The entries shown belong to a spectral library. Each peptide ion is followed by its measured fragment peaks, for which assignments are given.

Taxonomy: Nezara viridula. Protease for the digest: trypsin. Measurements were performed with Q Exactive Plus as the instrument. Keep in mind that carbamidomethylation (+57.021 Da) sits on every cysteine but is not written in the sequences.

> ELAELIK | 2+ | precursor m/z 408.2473
mz=60.045 int=2
mz=67.012 int=11
mz=70.066 int=38
mz=72.081 int=11
mz=84.045 int=18 "Imm-E-H2O"
mz=84.081 int=23 "Imm-K-NH3"
mz=86.097 int=90 "Imm-L/I"
mz=87.056 int=2
mz=88.040 int=6
mz=102.055 int=27 "a(1)"
mz=110.071 int=8
mz=114.055 int=2
mz=120.081 int=19
mz=129.066 int=8
mz=129.102 int=28 "y(1)-H2O"
mz=130.065 int=2
mz=130.086 int=27 "y(1)-NH3"
mz=133.043 int=9
mz=136.075 int=8
mz=141.066 int=6
mz=143.117 int=5
mz=147.112 int=69 "y(1)"
mz=157.133 int=5 "internal LA-CO"
mz=159.076 int=6
mz=162.021 int=6
mz=173.092 int=6 "internal AE-CO"
mz=173.128 int=6
mz=175.119 int=9
mz=179.048 int=19
mz=185.129 int=4 "internal LA"
mz=197.128 int=100
mz=199.180 int=7 "internal LI-CO"
mz=201.087 int=43 "internal AE"
mz=215.139 int=40 "a(2)"
mz=225.123 int=17 "b(2)-H2O"
mz=227.174 int=4 "internal LI"
mz=242.186 int=4 "y(2)-H2O"
mz=243.133 int=11 "b(2)"
mz=248.160 int=2
mz=260.196 int=32 "y(2)"
mz=266.080 int=2
mz=268.164 int=10
mz=287.150 int=6
mz=287.183 int=8 "y(5)++"
mz=296.160 int=16 "b(3)-H2O"
mz=304.175 int=6
mz=314.171 int=34 "b(3)"
mz=343.725 int=4 "y(6)++"
mz=359.193 int=2
mz=361.196 int=4
mz=373.280 int=38 "y(3)"
mz=399.259 int=4
mz=425.201 int=15 "b(4)-H2O"
mz=427.252 int=2 "internal LAEL"
mz=451.245 int=5
mz=484.311 int=9 "y(4)-H2O"
mz=502.322 int=25 "y(4)"
mz=503.286 int=9
mz=504.214 int=4
mz=508.265 int=5
mz=555.348 int=2 "y(5)-H2O"
mz=573.359 int=61 "y(5)"
mz=636.330 int=2
mz=686.445 int=2 "y(6)"
How sure: 0.98

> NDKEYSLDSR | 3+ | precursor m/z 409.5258
mz=86.097 int=100 "Imm-L/I"
mz=87.056 int=17 "a(1)"
mz=88.040 int=10 "Imm-D"
mz=101.071 int=6
mz=102.055 int=9 "Imm-E"
mz=110.071 int=10
mz=120.081 int=8
mz=129.102 int=40
mz=130.086 int=11
mz=136.075 int=38 "Imm-Y"
mz=141.102 int=13
mz=143.118 int=9
mz=147.112 int=16
mz=158.092 int=7 "y(1)-NH3"
mz=159.112 int=50
mz=169.097 int=6
mz=169.133 int=7
mz=173.128 int=14 "internal SL-CO"
mz=175.119 int=19 "y(1)"
mz=183.112 int=5 "internal SL-H2O"
mz=187.107 int=12
mz=201.123 int=48 "internal SL"
mz=216.134 int=5
mz=217.134 int=9
mz=226.118 int=9
mz=229.118 int=17 "internal LD"
mz=230.077 int=5 "b(2)"
mz=245.125 int=7 "y(2)-NH3"
mz=246.180 int=7
mz=261.154 int=6
mz=262.150 int=93 "y(2)"
mz=324.120 int=5
mz=341.145 int=6 "b(3)-NH3"
mz=344.146 int=5
mz=344.715 int=7
mz=377.177 int=75 "y(3)"
mz=386.222 int=18
mz=389.248 int=5
mz=399.724 int=6
mz=400.229 int=10
mz=461.271 int=11
mz=464.246 int=5
mz=470.187 int=9 "b(4)-NH3"
mz=487.214 int=8 "b(4)"
mz=490.261 int=26 "y(4)"
mz=492.760 int=7
mz=494.785 int=8
mz=518.292 int=7
mz=530.306 int=10
mz=532.328 int=8
mz=558.278 int=8
mz=572.306 int=5
mz=573.320 int=12
mz=574.282 int=6
mz=577.295 int=18 "y(5)"
mz=589.320 int=24
mz=633.321 int=48
mz=661.384 int=6
mz=718.357 int=13
mz=737.302 int=6 "b(6)"
mz=740.352 int=8 "y(6)"
mz=788.447 int=7
mz=790.425 int=7
mz=869.389 int=6
How sure: 0.99

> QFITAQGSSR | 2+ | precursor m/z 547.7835
mz=84.045 int=7 "Imm-Q-NH3"
mz=84.082 int=7
mz=86.097 int=74 "Imm-L/I"
mz=87.056 int=6
mz=89.071 int=4
mz=101.071 int=11 "a(1)"
mz=104.053 int=7
mz=110.071 int=4
mz=115.086 int=3
mz=120.081 int=8 "Imm-F"
mz=129.103 int=8
mz=130.086 int=3
mz=136.075 int=6
mz=145.097 int=9 "internal TA-CO"
mz=147.113 int=9
mz=157.133 int=3
mz=170.092 int=5
mz=173.092 int=10 "internal TA"
mz=175.119 int=13 "y(1)"
mz=183.076 int=3
mz=187.144 int=5 "internal IT-CO"
mz=200.103 int=6 "internal AQ"
mz=215.139 int=7 "internal IT"
mz=218.095 int=4
mz=230.129 int=26
mz=231.113 int=21
mz=246.090 int=3
mz=248.139 int=34 "a(2)"
mz=252.108 int=4
mz=258.090 int=8
mz=258.123 int=36 "b(2)-H2O"
mz=259.106 int=5 "b(2)-NH3"
mz=272.172 int=13
mz=276.134 int=28 "b(2)"
mz=315.203 int=7
mz=344.197 int=8
mz=371.209 int=10 "b(3)-H2O"
mz=372.188 int=6 "b(3)-NH3"
mz=389.219 int=8 "b(3)"
mz=406.204 int=38 "y(4)"
mz=454.245 int=4
mz=455.229 int=20
mz=473.239 int=14 "b(4)-NH3"
mz=516.255 int=4 "y(5)-H2O"
mz=517.236 int=9 "y(5)-NH3"
mz=526.265 int=6
mz=530.265 int=7
mz=534.263 int=40 "y(5)"
mz=538.778 int=87 "precursor-H2O++"
mz=588.274 int=3 "y(6)-NH3"
mz=605.299 int=52 "y(6)"
mz=630.353 int=4
mz=662.320 int=5
mz=688.331 int=4 "y(7)-H2O"
mz=689.320 int=5 "y(7)-NH3"
mz=706.347 int=100 "y(7)"
mz=719.315 int=5
mz=725.346 int=5
mz=819.431 int=67 "y(8)"
mz=838.431 int=7
mz=850.346 int=4
mz=894.434 int=6
mz=966.497 int=7 "y(9)"
mz=998.450 int=5
How sure: 0.99